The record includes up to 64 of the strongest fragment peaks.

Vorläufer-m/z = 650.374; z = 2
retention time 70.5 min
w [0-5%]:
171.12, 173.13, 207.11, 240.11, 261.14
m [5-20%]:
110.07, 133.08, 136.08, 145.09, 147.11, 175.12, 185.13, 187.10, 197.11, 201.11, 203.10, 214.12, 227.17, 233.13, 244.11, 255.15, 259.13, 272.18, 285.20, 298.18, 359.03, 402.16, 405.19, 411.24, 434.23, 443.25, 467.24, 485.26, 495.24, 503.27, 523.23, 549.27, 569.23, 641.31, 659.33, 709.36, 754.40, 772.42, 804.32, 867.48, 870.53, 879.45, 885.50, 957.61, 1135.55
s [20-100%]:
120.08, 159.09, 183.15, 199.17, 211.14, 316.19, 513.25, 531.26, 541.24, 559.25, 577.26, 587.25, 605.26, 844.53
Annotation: 316.19 [y3 +PIS], 227.17 [b2 +LL], 443.25 [b4 +TD], 659.33 [b6 +ES], 772.42 [b7 +L], 885.50 [b8 +I], 298.18 [y3-H2O], 641.31 [b6-H2O], 754.40 [b7-H2O], 867.48 [b8-H2O]
Top candidate: LLTDESLIVPIS (good, 90%)
Explained intensity: 13%; Bonds covered: 6 of 11; Precursor neutral mass: 1298.733 Da; Order taken from the database: T3-D4, E5-S6, P10-S12

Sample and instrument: Proteolysis: trypsin.